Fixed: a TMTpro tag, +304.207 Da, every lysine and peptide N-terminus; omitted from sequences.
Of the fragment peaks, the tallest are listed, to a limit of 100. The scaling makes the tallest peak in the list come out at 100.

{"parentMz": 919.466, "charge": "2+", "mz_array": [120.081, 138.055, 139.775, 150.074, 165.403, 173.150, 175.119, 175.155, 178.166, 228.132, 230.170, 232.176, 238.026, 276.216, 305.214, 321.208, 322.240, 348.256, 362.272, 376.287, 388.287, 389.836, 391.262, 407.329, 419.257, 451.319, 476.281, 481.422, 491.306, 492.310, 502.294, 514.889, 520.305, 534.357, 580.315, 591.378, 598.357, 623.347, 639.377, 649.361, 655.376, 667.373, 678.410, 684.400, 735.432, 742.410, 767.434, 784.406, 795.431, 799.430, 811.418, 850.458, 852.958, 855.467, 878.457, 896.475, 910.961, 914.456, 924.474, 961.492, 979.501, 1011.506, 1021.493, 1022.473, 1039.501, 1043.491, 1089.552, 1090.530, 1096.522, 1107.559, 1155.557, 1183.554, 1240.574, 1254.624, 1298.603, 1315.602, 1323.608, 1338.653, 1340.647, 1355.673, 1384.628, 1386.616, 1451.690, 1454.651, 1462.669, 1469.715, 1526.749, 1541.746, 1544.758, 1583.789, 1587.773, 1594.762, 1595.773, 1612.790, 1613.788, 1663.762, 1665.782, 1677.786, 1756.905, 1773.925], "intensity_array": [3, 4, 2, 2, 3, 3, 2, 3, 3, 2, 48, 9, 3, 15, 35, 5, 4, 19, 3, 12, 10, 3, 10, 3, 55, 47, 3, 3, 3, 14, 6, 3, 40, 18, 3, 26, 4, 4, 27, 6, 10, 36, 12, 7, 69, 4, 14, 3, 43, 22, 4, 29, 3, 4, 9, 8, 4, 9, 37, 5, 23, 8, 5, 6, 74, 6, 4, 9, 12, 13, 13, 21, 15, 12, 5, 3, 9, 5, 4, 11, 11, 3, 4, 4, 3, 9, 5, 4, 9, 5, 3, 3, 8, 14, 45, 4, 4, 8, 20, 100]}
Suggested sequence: NTFQEDGSGM[+15.9949]K
Match confidence: 0.99
Monoisotopic mass: 1836.9173 Da
Cleavages seen: 10 of 10
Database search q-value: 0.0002
Source protein: Protein Smaug homolog 2 (Samd4b, Q80XS6)
Order not fixed by the main ion series: none
Identified fragments: 451.319 y1 | 598.357 y2 | 655.376 y3 | 742.410 y4 | 799.430 y5 | 914.456 y6 | 1043.491 y7 | 419.257 b1 | 520.305 b2 | 667.373 b3 | 795.431 b4 | 924.474 b5 | 1039.501 b6 | 1096.522 b7 | 1183.554 b8 | 1240.574 b9 | 534.357 y2-CH4SO | 591.378 y3-CH4SO | 678.410 y4-CH4SO | 735.432 y5-CH4SO | 850.458 y6-CH4SO | 979.501 y7-CH4SO | 1107.559 y8-CH4SO | 1254.624 y9-CH4SO | 1355.673 y10-CH4SO | 502.294 b2-H2O | 649.361 b3-H2O | 1021.493 b6-H2O | 1022.473 b6-NH3 | 1323.608 b10-CH4SO | 391.262 a1 | 492.310 a2 | 639.377 a3 | 767.434 a4 | 896.475 a5 | 1011.506 a6 | 1155.557 a8 | 120.081 imm(F) | 305.214 cleaved tag

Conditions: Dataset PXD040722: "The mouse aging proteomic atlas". Organism: Mus musculus. Recorded for this sample: strain: C57BL/6J; genotype: wild type; mixed in run: ages 6, 15, 24 and 30 months. Digestion: trypsin. MS used: Orbitrap Fusion Lumos.